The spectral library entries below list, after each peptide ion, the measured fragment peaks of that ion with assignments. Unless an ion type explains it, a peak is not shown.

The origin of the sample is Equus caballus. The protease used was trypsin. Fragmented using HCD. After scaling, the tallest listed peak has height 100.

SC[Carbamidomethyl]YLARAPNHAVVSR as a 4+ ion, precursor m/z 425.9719
[
158.093	13 = y1-NH3
175.119	62 = y1
220.076	17 = a2
245.126	25 = y2-NH3
248.071	30 = b2
262.153	16 = y2
334.697	16 = y6²⁺
361.220	44 = y3
460.288	100 = y4
485.273	20 = y13³⁺
531.326	90 = y5
580.812	11 = y11-NH3²⁺
589.328	36 = y11²⁺
637.369	15 = y12-NH3²⁺
645.878	39 = y12²⁺
668.381	22 = y6
727.406	13 = y13²⁺
]
How sure: 99%